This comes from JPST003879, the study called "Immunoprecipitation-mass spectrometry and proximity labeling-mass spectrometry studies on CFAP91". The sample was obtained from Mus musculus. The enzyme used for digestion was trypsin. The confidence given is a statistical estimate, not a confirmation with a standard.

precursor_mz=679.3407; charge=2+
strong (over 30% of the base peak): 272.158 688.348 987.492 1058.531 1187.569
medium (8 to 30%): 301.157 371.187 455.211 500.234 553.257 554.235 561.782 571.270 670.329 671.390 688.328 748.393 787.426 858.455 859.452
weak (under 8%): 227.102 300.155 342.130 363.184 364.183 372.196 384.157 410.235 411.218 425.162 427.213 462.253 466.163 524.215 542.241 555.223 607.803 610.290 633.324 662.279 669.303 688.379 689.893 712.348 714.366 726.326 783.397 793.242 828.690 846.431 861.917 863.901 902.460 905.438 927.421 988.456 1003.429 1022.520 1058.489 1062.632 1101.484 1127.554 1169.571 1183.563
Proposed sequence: [Carbamidomethyl]-LEAEAVPEVSEK (prob. 75%) or none of these (prob. 25%)
Observed mass: 1356.667 Da
Interpreted peaks: 363.18: y3; 462.25: y4; 688.35: y6; 787.43: y7; 858.46: y8; 987.49: y9; 1058.53: y10; 1187.57: y11; 300.16: b2; 371.19: b3; 500.23: b4; 571.27: b5; 670.33: b6; 1169.57: y11-H2O; 553.26: b5-H2O; 272.16: a2; 227.10: PE internal; 542.24: PEVSE internal; 859.45: y8 iso1